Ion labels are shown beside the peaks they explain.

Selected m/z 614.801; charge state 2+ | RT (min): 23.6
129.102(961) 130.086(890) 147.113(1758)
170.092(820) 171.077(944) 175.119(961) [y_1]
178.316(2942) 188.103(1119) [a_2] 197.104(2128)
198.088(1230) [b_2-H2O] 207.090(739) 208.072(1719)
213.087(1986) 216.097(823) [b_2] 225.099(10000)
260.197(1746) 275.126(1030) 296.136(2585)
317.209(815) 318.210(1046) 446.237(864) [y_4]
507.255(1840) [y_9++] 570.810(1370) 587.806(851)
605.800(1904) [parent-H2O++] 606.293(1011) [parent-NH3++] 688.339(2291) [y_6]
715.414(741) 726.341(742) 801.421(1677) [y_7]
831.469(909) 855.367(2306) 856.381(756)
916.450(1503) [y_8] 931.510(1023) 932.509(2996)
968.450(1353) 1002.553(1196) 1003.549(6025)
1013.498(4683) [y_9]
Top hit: QSPDINQGVDR
Match confidence: almost certain, 99%
Modified residues: none; Formula: C49H81N17O20; Explained intensity: 28%; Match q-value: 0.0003; Residues the ladder does not order: Q1-S2, N6-Q7, G8-D10

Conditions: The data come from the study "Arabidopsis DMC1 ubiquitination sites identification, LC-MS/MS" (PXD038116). The study asks how the meiotic recombinase DMC1 of Arabidopsis is ubiquitinated and degraded. Recombinant DMC1 expressed in and purified from E. coli was ubiquitinated in vitro and analysed by LC-MS/MS to map ubiquitinated lysines. The sample: organism: Arabidopsis thaliana; material: recombinant DMC1 protein purified from Escherichia coli; treatment: in vitro ubiquitination assay. Protein digestion was performed with trypsin. Which instrument? Orbitrap Fusion Lumos.